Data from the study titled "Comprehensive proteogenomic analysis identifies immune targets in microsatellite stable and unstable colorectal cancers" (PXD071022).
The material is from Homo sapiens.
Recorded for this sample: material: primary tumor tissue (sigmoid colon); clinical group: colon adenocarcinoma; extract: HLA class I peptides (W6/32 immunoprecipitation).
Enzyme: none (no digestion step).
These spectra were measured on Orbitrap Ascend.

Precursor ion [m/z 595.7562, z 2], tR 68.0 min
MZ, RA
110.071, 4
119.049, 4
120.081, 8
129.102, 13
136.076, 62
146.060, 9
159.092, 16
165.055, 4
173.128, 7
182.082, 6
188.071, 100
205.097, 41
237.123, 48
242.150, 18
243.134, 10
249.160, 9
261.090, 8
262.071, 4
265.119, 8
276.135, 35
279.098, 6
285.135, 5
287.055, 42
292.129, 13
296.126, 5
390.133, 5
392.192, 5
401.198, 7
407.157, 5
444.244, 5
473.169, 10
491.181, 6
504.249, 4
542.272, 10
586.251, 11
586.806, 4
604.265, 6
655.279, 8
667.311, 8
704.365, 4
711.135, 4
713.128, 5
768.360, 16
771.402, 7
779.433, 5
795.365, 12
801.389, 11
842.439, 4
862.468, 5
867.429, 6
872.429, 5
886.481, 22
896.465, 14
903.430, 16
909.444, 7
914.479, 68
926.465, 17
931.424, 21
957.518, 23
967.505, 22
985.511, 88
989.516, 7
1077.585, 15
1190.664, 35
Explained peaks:
  182.082 y1
  296.126 y2
  261.090 b2
  390.133 b3
  491.181 b4
  604.265 b5
  279.098 y2-NH3
  407.157 y3-NH3
  473.169 b4-H2O
  586.251 b5-H2O
  136.076 imm Y
Possible sequences:
  MEETIYQNY [90%]
Mods: none
Chemical formula: C52H75N11O19S
Calculated monoisotopic mass: 1189.4961 Da
Cleavages seen: 6 of 8
Protein match: DNA replication licensing factor MCM2 (MCM2, P49736)
Position in protein: 365-373
Protein's organism: Homo sapiens
Precursor neutral mass: 1189.498 Da
Residues whose order the peaks leave open: M1-E2, Y6-Q7
Another precursor seems to contribute: KEFHTTGLAW [z=2] - y1 205.097, y2 276.135, b4 542.272, b7 801.389, b8 914.479, b9 985.511